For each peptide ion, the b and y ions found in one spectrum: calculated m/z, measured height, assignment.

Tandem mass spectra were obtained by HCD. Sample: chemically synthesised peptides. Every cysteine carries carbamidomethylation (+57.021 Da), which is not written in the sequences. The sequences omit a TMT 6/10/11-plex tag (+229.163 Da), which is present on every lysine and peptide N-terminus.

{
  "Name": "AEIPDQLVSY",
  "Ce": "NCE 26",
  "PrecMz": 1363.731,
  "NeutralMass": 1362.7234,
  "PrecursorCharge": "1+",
  "peak_list": {"301.207": [5, "b1"], "430.250": [29, "b2"], "543.334": [100, "b3"], "755.414": [65, "b5"], "821.404": [26, "y7"], "883.472": [31, "b6"], "934.488": [6, "y8"], "996.556": [58, "b7"], "1063.531": [2, "y9"], "1095.625": [82, "b8"], "1182.657": [28, "b9"]}
}

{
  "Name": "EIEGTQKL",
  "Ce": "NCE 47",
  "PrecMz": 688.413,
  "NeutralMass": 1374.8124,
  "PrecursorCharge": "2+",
  "peak_list": {"132.102": [2, "y1"], "359.213": [100, "b1"], "388.247": [2, "y5++"], "472.297": [26, "b2"], "489.360": [20, "y2"], "601.339": [27, "b3"], "617.418": [8, "y3"], "622.866": [3, "b7++"], "658.361": [17, "b4"], "718.466": [4, "y4"], "759.409": [14, "b5"], "775.488": [9, "y5"], "887.467": [8, "b6"], "904.530": [10, "y6"], "1017.614": [5, "y7"]}
}

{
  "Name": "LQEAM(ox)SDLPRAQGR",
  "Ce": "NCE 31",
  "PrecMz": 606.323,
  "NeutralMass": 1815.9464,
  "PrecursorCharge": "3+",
  "peak_list": {"175.119": [6, "y1"], "342.699": [6, "y6++"], "343.254": [7, "b1"], "360.199": [1, "y3"], "399.241": [100, "y7++"], "431.236": [3, "y4"], "456.754": [5, "y8++"], "471.313": [5, "b2"], "500.270": [2, "y9++"], "609.306": [5, "y11++"], "671.393": [10, "b4"], "673.828": [1, "y12++"], "684.390": [1, "y6"], "737.857": [4, "y13++"], "797.474": [3, "y7"], "818.428": [1, "b5"], "821.925": [4, "b13++"], "1020.487": [18, "b7"], "1133.571": [2, "b8"]}
}

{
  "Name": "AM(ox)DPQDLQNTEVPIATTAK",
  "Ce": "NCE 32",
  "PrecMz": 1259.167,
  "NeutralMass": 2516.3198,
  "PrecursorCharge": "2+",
  "peak_list": {"301.207": [8, "b1"], "376.276": [26, "y1"], "447.313": [16, "y2"], "448.243": [8, "b2"], "548.361": [16, "y3"], "563.270": [90, "b3"], "649.408": [20, "y4"], "660.322": [1, "b4"], "720.445": [25, "y5"], "788.381": [5, "b5"], "833.529": [2, "y6"], "903.408": [27, "b6"], "930.582": [100, "y7"], "978.036": [3, "y16++"], "1016.492": [8, "b7"], "1029.651": [13, "y8"], "1144.551": [7, "b8"], "1158.693": [7, "y9"], "1359.641": [2, "b10"], "1373.784": [6, "y11"], "1488.684": [4, "b11"], "1501.842": [4, "y12"], "1587.752": [9, "b12"], "1614.926": [7, "y13"], "1955.065": [4, "y16"]}
}

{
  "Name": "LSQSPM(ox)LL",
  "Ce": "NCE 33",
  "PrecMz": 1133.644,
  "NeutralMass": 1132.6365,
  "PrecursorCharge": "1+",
  "peak_list": {"245.186": [1, "y2"], "343.254": [28, "b1"], "392.221": [2, "y3"], "430.286": [24, "b2"], "489.274": [14, "y4"], "558.345": [56, "b3"], "576.306": [3, "y5"], "645.377": [100, "b4"], "742.430": [2, "b5"], "889.465": [10, "b6"], "1002.549": [7, "b7"]}
}

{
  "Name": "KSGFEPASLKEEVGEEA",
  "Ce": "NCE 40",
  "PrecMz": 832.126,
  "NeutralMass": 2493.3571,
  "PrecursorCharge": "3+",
  "peak_list": {"219.098": [4, "y2"], "294.218": [8, "b1++"], "337.734": [8, "b2++"], "348.140": [1, "y3"], "366.244": [32, "b3++"], "405.162": [1, "y4"], "439.779": [40, "b4++"], "504.300": [100, "b5++"], "552.826": [43, "b6++"], "587.428": [18, "b1"], "588.345": [30, "b7++"], "631.861": [23, "b8++"], "674.460": [5, "b2"], "688.403": [10, "b9++"], "731.482": [8, "b3"], "867.032": [7, "b10++"], "878.550": [13, "b4"], "931.553": [6, "b11++"], "996.074": [10, "b12++"], "1007.593": [27, "b5"], "1045.609": [1, "b13++"], "1074.119": [2, "b14++"], "1104.645": [2, "b6"], "1119.573": [5, "y8"], "1138.641": [1, "b15++"], "1175.682": [4, "b7"], "1232.657": [3, "y9"], "1262.714": [5, "b8"], "1319.689": [4, "y10"], "1375.799": [3, "b9"], "1487.779": [5, "y12"]}
}

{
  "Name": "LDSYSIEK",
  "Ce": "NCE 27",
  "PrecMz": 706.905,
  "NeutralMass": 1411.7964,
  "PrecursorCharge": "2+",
  "peak_list": {"343.254": [39, "b1"], "376.276": [51, "y1"], "458.281": [100, "b2"], "505.318": [25, "y2"], "545.313": [18, "b3"], "618.402": [13, "y3"], "705.434": [27, "y4"], "708.377": [22, "b4"], "795.409": [14, "b5"], "868.498": [14, "y5"], "908.493": [10, "b6"], "955.530": [53, "y6"], "1037.535": [19, "b7"], "1070.557": [22, "y7"]}
}

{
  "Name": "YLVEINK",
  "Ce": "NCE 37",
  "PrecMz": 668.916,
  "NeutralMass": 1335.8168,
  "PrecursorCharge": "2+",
  "peak_list": {"376.276": [32, "y1"], "393.234": [100, "b1"], "490.319": [56, "y2"], "506.318": [84, "b2"], "603.403": [44, "y3"], "605.386": [52, "b3"], "732.445": [60, "y4"], "734.429": [68, "b4"], "831.514": [48, "y5"], "847.513": [28, "b5"], "944.598": [44, "y6"], "961.556": [12, "b6"]}
}

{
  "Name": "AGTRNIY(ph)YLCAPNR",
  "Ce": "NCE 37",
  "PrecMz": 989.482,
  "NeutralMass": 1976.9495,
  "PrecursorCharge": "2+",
  "peak_list": {"175.119": [100, "y1"], "289.162": [7, "y2"], "301.207": [31, "b1"], "358.229": [23, "b2"], "386.215": [92, "y3"], "457.252": [71, "y4"], "459.276": [25, "b3"], "543.271": [14, "b7++"], "615.378": [35, "b4"], "617.282": [26, "y5"], "624.802": [18, "b8++"], "681.344": [23, "b9++"], "729.421": [20, "b5"], "730.366": [17, "y6"], "761.360": [21, "b10++"], "893.430": [14, "y7"], "902.426": [14, "b13++"], "1363.586": [20, "y10"]}
}

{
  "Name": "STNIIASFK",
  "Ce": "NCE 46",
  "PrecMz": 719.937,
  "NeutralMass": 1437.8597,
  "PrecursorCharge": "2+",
  "peak_list": {"317.202": [32, "b1"], "376.276": [24, "y1"], "418.250": [26, "b2"], "523.344": [13, "y2"], "532.293": [100, "b3"], "610.376": [15, "y3"], "645.377": [44, "b4"], "681.413": [18, "y4"], "758.461": [18, "b5"], "794.497": [7, "y5"], "829.498": [8, "b6"], "907.581": [2, "y6"], "916.530": [3, "b7"]}
}

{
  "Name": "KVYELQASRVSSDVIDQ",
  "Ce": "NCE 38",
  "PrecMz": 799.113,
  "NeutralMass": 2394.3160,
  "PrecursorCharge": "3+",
  "peak_list": {"147.076": [24, "y1"], "262.103": [32, "y2"], "294.218": [8, "b1++"], "343.752": [7, "b2++"], "375.187": [1, "y3"], "425.284": [8, "b3++"], "489.805": [22, "b4++"], "546.347": [8, "b5++"], "587.428": [10, "b1"], "610.376": [13, "b6++"], "645.895": [7, "b7++"], "686.497": [3, "b2"], "689.411": [3, "b8++"], "767.461": [5, "b9++"], "816.995": [1, "b10++"], "849.560": [2, "b3"], "904.028": [2, "b12++"], "961.541": [100, "b13++"], "978.602": [4, "b4"], "1011.075": [15, "b14++"], "1067.617": [3, "b15++"], "1091.687": [2, "b5"], "1125.131": [7, "b16++"], "1176.585": [1, "y11"], "1219.745": [2, "b6"]}
}

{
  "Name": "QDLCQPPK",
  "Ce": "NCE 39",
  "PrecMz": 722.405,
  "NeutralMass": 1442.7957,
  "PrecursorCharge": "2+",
  "peak_list": {"358.229": [24, "b1"], "376.276": [53, "y1"], "473.256": [65, "b2"], "473.328": [32, "y2"], "570.381": [100, "y3"], "586.340": [20, "b3"], "698.440": [4, "y4"], "746.370": [26, "b4"], "858.471": [7, "y5"], "874.429": [38, "b5"], "971.555": [7, "y6"], "1086.582": [5, "y7"]}
}